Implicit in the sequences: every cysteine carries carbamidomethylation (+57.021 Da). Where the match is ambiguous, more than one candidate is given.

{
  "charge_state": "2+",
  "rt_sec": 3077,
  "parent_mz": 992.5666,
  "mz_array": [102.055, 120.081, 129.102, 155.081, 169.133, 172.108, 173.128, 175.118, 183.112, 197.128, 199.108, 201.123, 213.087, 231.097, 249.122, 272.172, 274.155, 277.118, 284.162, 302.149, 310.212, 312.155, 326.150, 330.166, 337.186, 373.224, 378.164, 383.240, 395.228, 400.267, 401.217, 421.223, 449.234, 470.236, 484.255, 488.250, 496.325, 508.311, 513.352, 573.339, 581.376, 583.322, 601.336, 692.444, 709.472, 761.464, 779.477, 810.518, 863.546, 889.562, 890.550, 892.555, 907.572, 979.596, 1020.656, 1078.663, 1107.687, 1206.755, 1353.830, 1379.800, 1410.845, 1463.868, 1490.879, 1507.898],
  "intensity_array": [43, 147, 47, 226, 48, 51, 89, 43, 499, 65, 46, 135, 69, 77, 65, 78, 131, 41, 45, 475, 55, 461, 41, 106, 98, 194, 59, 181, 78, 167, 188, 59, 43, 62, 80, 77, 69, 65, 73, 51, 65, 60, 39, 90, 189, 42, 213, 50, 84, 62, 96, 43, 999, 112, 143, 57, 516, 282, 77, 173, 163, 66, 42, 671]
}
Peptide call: VTEFPGFVSLPTPVLPRK
Estimated probability: 99%
Formula: C95H150N22O24
Monoisotopic mass: 1983.1193 Da
Matched intensity: 79%
Neutral mass: 1983.119 Da
Residues the ladder does not order: V1-T2, P13-V14, P16-K18
Assigned peaks: y8 = 907.57 | y14 = 1507.90 | y10 = 1107.69 | b2-H2O = 183.11 | internal FPG = 302.15 | b3-H2O = 312.16 | y11 = 1206.76 | internal PG = 155.08 | y6 = 709.47 | internal PGFV = 401.22 | y3-NH3 = 383.24 | y3 = 400.27 | y13 = 1410.85 | imm(F) = 120.08 | y9 = 1020.66 | b2 = 201.12 | b3 = 330.17 | y8-NH3 = 890.55 | y6-NH3 = 692.44 | a2 = 173.13 | internal PTPV = 395.23 | internal PGFVS = 488.25 | internal TE = 231.10 | y12 = 1353.83 | y4 = 513.35 | internal TE-H2O = 213.09 | y4-NH3 = 496.33 | internal PV = 197.13 | internal EF-CO = 249.12 | internal PTPVL = 508.31 | y8-H2O = 889.56 | internal TEF = 378.16 | internal PVL = 310.21 | y7 = 810.52 | internal PV-CO = 169.13 | y1-H2O = 129.10 | internal PT = 199.11 | imm(E) = 102.06 | y14-NH3 = 1490.88 | internal EF = 277.12 | internal PGFVSL = 601.34

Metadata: Conditions of this sample: run type: standard. Fragment ions were generated by HCD. Origin: chemical peptide synthesis.